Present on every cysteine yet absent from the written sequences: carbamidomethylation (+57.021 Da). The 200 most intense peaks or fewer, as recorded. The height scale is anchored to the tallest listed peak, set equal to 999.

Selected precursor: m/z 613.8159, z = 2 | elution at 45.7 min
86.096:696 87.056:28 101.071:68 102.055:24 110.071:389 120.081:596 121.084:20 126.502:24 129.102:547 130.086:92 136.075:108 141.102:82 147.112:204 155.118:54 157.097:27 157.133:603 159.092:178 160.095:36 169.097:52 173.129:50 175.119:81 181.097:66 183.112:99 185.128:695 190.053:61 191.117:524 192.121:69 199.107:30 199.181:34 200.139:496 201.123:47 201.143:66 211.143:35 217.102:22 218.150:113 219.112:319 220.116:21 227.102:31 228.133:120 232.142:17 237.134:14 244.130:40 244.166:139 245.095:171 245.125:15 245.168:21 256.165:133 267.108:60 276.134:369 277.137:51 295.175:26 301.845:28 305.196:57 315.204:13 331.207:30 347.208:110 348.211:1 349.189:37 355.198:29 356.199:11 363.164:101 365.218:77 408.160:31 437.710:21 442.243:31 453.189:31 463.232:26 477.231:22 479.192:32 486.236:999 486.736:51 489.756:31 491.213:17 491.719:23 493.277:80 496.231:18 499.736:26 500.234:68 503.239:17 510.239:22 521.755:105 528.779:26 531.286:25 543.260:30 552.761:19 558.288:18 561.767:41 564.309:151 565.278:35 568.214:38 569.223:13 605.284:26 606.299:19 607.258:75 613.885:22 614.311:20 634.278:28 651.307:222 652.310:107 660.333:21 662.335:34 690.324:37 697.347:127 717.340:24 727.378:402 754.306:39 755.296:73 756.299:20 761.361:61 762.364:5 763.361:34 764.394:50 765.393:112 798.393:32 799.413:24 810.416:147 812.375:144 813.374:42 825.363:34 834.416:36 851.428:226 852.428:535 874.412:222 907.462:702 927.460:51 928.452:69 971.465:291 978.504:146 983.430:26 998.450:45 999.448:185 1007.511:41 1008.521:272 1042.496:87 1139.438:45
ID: AIAPM(+15.99)YAQFAK
How sure: almost certain, 99%
PTMs: oxidation on M5; Formula: C57H87N13O15S; Cleavages seen: 9 of 10; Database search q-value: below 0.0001; From protein: Thioredoxin domain-containing protein (SMACR_02087, A0A8S8ZP57); Stretches of unproven order: A1-I2
Assignments:
147.112: y1+ +K
218.150: y2+ +A
365.218: y3+ +F
493.277: y4+ +Q
564.309: y5+ +A
727.378: y6+ +Y
874.412: y7+ +M(+15.99)
437.710: y7++
971.465: y8+ +P
486.236: y8++
1042.496: y9+ +A
521.755: y9++
185.128: b2+ +AI
256.165: b3+ +A
129.102: y1-H2O+
130.086: y1-NH3+
200.139: y2-H2O+
201.123: y2-NH3+
347.208: y3-H2O+
810.416: y7-CH4SO+
907.462: y8-CH4SO+
978.504: y9-CH4SO+
489.756: y9-CH4SO++
157.133: a2+
363.164: internal YAQ
408.160: internal PM(+15.99)Y
479.192: internal APM(+15.99)Y
607.258: internal PM(+15.99)YAQ
86.096: immonium L/I
101.071: immonium Q
120.081: immonium F
136.075: immonium Y
121.084: immonium F isotope
201.143: y2-H2O+ isotope
348.211: y3-H2O+ isotope
486.736: y8++ isotope

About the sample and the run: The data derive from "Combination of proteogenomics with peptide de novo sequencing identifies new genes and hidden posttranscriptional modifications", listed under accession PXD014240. The biological material was derived from Sordaria macrospora. The sample: strain: R19027 (wild type); genotype: wild type; genome: PRJNA391581; material: mycelium; time: 7 days; medium: BMM liquid medium; method: trypsin digestion, pH 8. Digestion enzyme: trypsin.